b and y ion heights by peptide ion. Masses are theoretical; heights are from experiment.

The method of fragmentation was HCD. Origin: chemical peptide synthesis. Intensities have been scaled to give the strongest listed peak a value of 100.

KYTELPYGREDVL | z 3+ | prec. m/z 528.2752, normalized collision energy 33
132.102=97.0 <y1>
231.170=4.0 <y2>
292.166=14.0 <b2>
366.700=2.0 <b6(2+)>
393.213=9.0 <b3>
474.743=37.0 <y8(2+)>
475.240=19.0 <y4>
522.256=41.0 <b4>
554.793=4.0 <b9(2+)>
619.314=3.0 <b10(2+)>
631.341=3.0 <y5>
635.340=58.0 <b5>
646.330=2.0 <y11(2+)>
676.828=100.0 <b11(2+)>
688.362=58.0 <y6>
726.362=14.0 <b12(2+)>
732.393=4.0 <b6>
851.426=51.0 <y7>
948.479=34.0 <y8>

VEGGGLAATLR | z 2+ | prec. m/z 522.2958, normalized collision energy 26
175.119=1.0 <y1>
229.118=42.0 <b2>
286.140=4.0 <b3>
288.203=2.0 <y2>
343.161=2.0 <b4>
389.251=4.0 <y3>
400.183=1.0 <b5>
408.240=2.0 <y9(2+)>
460.288=11.0 <y4>
472.762=5.0 <y10(2+)>
531.325=24.0 <y5>
584.304=1.0 <b7>
644.409=5.0 <y6>
701.430=6.0 <y7>
758.452=8.0 <y8>
815.473=100.0 <y9>
944.516=13.0 <y10>

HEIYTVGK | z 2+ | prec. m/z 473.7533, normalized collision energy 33
147.113=28.0 <y1>
204.134=100.0 <y2>
267.109=94.0 <b2>
303.203=37.0 <y3>
380.193=40.0 <b3>
404.250=21.0 <y4>
543.256=19.0 <b4>
644.304=32.0 <b5>
680.398=28.0 <y6>
809.440=36.0 <y7>